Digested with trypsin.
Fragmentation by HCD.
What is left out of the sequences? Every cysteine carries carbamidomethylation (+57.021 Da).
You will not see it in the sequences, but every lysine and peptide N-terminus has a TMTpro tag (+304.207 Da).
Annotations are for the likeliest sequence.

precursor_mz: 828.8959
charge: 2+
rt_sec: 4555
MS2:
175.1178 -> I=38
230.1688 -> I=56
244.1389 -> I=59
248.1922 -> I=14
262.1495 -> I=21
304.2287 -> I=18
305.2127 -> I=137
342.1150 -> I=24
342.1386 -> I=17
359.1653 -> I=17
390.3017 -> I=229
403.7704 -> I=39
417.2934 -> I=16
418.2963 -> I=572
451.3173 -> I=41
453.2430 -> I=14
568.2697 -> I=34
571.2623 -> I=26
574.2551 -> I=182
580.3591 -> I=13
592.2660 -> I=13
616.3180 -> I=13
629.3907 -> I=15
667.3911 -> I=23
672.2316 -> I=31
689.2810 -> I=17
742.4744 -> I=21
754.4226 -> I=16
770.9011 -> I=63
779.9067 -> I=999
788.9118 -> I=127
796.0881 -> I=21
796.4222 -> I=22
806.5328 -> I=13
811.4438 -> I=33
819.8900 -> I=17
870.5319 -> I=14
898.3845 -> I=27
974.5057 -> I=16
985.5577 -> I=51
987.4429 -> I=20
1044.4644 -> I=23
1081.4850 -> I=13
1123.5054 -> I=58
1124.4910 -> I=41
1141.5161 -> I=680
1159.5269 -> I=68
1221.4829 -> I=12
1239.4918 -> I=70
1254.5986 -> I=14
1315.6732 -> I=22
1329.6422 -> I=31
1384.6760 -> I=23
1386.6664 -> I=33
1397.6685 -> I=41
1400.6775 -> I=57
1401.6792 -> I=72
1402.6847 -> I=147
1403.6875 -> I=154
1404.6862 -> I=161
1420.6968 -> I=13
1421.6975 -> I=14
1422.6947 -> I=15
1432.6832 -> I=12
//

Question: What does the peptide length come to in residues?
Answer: Residue count: 12.

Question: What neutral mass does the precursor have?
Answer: The value is 1655.777 Da, the product of (m/z − 1.00728) and 2.

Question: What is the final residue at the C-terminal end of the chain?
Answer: Arginine, written R.

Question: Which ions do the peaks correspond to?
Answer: y1 at 175.1178, y2 at 342.1150, y5 at 672.2316, y11 at 1239.4918, b1 at 418.2963, b4 at 629.3907, b5 at 742.4744, b6 at 870.5319, b7 at 985.5577, b10 at 1315.6732, y2-H3PO4 at 244.1389, y3-H3PO4 at 359.1653, y5-H3PO4 at 574.2551, y6-H3PO4 at 689.2810, y9-H3PO4 at 987.4429, y10-H3PO4 at 1044.4644, y11-H3PO4 at 1141.5161, y11-H2O at 1221.4829, y11-H3PO4++ at 571.2623, a1 at 390.3017, parent-H3PO4++ at 779.9067, parent-H2O++ at 819.8900, int. PGGLQ at 453.2430, int. PGGLQD at 568.2697, intact tag at 305.2127

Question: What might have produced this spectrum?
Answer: IPGGLQDSQDS(+79.97)R (secure)

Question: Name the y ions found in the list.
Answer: y1, y2, y5 and y11.